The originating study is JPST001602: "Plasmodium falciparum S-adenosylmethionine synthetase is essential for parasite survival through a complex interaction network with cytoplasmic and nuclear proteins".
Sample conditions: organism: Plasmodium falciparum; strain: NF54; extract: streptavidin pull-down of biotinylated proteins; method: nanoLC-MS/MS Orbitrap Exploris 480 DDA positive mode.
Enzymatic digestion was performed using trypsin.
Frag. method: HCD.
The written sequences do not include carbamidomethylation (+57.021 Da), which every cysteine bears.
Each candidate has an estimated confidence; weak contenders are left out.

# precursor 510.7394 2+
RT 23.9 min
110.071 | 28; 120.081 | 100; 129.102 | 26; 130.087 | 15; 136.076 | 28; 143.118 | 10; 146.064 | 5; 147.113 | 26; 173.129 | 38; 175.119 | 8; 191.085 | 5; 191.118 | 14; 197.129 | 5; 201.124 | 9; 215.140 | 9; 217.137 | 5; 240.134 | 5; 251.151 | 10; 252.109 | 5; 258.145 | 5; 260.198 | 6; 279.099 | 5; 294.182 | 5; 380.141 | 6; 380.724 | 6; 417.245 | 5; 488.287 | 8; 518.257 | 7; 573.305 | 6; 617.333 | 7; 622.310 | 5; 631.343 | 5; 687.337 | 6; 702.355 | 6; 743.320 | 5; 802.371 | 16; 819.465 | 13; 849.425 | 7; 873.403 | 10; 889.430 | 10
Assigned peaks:
- y1 +K, 147.11
- y2 +F, 294.18
- y5 +YET, 687.34
- y6 +D, 802.37
- y7 +A, 873.40
- y1-H2O, 129.10
- y1-NH3, 130.09
- a2, 191.12
- int. DY, 279.10
- imm. F, 120.08
- imm. Y, 136.08
ID: FADYETFK
Posterior probability: 99%
Next best: none
Elemental formula: C49H65N9O15 | Matched intensity: 50% | Precursor neutral mass: 1019.464 Da